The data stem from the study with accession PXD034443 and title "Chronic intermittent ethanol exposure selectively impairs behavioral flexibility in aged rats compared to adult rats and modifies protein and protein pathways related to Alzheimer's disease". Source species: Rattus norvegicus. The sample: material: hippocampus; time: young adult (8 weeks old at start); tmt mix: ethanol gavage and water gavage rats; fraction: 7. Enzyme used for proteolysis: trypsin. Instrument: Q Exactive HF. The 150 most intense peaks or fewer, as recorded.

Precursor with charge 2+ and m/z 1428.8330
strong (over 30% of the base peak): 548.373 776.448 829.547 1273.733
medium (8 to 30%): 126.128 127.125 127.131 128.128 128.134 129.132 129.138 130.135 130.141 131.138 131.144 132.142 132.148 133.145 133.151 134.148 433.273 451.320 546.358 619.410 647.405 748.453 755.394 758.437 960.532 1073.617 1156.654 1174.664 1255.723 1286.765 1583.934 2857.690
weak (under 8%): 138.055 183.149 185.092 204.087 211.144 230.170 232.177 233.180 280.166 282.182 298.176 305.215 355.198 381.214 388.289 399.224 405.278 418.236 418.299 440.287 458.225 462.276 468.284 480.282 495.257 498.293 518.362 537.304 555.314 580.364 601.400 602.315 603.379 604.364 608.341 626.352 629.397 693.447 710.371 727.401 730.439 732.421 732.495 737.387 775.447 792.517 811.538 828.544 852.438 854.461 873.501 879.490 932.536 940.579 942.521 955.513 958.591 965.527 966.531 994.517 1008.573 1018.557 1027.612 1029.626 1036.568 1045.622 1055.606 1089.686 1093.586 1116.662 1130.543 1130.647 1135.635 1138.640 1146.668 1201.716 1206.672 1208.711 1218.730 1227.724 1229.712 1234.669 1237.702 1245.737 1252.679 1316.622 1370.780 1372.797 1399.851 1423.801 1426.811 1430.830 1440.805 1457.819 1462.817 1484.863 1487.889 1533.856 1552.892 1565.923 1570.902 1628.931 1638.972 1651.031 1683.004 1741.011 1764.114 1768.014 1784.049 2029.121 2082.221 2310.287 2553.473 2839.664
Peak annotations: 548.37 = y2; 776.45 = b4; 829.55 = y5; 1273.73 = b9; 619.41 = y3; 1255.72 = b9-H2O; 1174.66 = b8; 433.27 = b1; 1583.93 = y13; 128.13 = tag reporter; 129.14 = tag reporter; 451.32 = y1; 546.36 = b2; 130.14 = tag reporter; 126.13 = tag reporter; 1073.62 = b7; 133.15 = tag reporter; 129.13 = tag reporter; 127.13 = tag reporter; 128.13 = tag reporter; 130.14 = tag reporter; 647.41 = b3; 131.14 = tag reporter; 132.15 = tag reporter; 127.13 = tag reporter; 131.14 = tag reporter; 133.15 = tag reporter; 1156.65 = b8-H2O; 132.14 = tag reporter; 134.15 = tag reporter; 960.53 = b6; 748.45 = a4; 758.44 = b4-H2O; 1286.77 = y10; 1055.61 = b7-H2O; 1116.66 = y8; 305.22 = cleaved tag; 958.59 = y6; 1045.62 = a7; 1245.74 = a9; 1029.63 = y7; 940.58 = y6-H2O; 873.50 = b5; 518.36 = a2; 1570.90 = b12; 405.28 = a1; 1457.82 = b11; 942.52 = b6-H2O; 1565.92 = y13-H2O; 1552.89 = b12-H2O; 468.28 = int(PSIGL); 629.40 = b3-H2O; 280.17 = int(PSI-H2O); 1741.01 = b14; 355.20 = int(PSIG); 555.31 = int(PSIGLS); 1784.05 = y15; 282.18 = int(PLA); 211.14 = int(PL); 1399.85 = y11; 1370.78 = b10; 732.50 = y4; 183.15 = int(PL-CO); 1683.00 = y14; 498.29 = int(PSITV); 932.54 = a6; 185.09 = int(PS); 601.40 = y3-H2O; 399.22 = int(PSIT); 1146.67 = a8; 298.18 = int(PSI)
Top hit: [TMTpro]-QITEPSITVPSIGLSAEPLAPK[TMTpro] - 99%
Mods: a TMTpro tag on the N-terminus and a TMTpro tag on K22
Molecular formula: C117[13C]14H220N26[15N]4O39
Precursor mass error: +0.3 ppm
Share of listed intensity explained: 84%
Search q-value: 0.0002
From protein: Microtubule-associated protein 2 (Map2, P15146)
Species: Rattus norvegicus
Neutral mass: 2855.651 Da
Order not fixed by the main ion series: G13-L14